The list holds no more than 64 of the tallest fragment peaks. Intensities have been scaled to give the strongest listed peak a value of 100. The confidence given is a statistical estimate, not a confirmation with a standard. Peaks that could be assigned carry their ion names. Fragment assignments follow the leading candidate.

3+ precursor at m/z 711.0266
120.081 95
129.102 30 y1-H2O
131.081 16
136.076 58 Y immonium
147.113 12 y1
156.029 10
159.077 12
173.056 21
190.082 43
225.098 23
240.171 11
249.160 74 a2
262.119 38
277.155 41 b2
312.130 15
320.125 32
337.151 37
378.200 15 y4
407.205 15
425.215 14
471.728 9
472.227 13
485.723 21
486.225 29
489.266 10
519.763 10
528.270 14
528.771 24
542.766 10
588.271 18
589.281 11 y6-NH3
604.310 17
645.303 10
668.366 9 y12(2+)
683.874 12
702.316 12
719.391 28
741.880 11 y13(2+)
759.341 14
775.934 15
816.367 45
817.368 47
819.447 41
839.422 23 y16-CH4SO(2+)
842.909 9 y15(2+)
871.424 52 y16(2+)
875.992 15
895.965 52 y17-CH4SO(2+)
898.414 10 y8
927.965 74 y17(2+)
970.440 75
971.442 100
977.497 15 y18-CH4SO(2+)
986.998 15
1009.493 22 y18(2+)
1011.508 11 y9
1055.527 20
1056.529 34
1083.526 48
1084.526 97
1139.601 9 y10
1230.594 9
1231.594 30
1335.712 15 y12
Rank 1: IYLGSDM[Oxidation]PVKIEYEVSGSK [confident]
Mods: oxidation on M7
Molecular formula: C95H151N21O32S
Monoisotopic mass: 2130.0555 Da
Error: +1.2 ppm
Intensity explained: 31%
Backbone bonds with an ion: 11 of 18
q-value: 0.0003
Observed mass: 2130.058 Da

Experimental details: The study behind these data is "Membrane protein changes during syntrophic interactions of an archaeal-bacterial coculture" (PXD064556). The study covers Nitratidesulfovibrio vulgaris str. Hildenborough and Methanococcus maripaludis S2. The sample: treatment: monoculture; material: whole cells; medium: CCMA medium, anaerobic, 37 °C; time: stationary phase. The protease here was trypsin. Mass spectrometer Orbitrap Exploris 480, fragmentation HCD.